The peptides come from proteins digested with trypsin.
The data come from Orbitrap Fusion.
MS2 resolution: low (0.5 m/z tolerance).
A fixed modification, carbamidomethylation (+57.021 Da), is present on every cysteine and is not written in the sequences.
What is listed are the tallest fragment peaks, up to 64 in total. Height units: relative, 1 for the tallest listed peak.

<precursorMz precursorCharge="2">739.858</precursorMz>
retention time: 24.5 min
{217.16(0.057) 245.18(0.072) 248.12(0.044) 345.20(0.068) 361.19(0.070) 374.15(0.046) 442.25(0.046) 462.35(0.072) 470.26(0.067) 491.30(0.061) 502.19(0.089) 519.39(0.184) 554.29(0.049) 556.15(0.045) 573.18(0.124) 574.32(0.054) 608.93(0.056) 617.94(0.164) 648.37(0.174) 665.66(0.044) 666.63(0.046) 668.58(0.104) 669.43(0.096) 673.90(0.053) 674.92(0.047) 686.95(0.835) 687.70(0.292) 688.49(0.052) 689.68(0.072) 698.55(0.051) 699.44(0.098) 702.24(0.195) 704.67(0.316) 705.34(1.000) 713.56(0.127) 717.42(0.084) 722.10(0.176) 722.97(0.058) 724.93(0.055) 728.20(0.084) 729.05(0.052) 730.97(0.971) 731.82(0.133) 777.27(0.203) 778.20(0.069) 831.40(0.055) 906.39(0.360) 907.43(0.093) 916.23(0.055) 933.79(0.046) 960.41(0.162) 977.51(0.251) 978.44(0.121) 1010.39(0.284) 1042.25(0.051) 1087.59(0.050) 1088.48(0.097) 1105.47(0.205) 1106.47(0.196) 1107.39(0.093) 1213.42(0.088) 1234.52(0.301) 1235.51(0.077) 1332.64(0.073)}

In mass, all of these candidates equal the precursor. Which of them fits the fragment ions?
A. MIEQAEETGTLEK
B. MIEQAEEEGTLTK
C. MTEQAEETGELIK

Result: B, MIEQAEEEGTLTK. Matching b and y ions: 15 for A, 20 for B and 5 for C.

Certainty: near certain, 99%
Explained peaks:
ion	m/z
y2	248.12
y3	361.19
y4	462.35
y5	519.39
y6	648.37
y7	777.27
y8	906.39
y9	977.51
y10	1105.47
y11	1234.52
y11++	617.94
b2	245.18
b3	374.15
b4	502.19
b5	573.18
b6	702.24
b7	831.40
b8	960.41
b12	1332.64
y10-H2O	1087.59
y10-NH3	1088.48
b5-NH3	556.15
b11-H2O	1213.42
a2	217.16
p-H2O++	730.97
b5 iso1	574.32
y7 iso1	778.20
y8 iso1	907.43
y9 iso1	978.44
y11 iso1	1235.51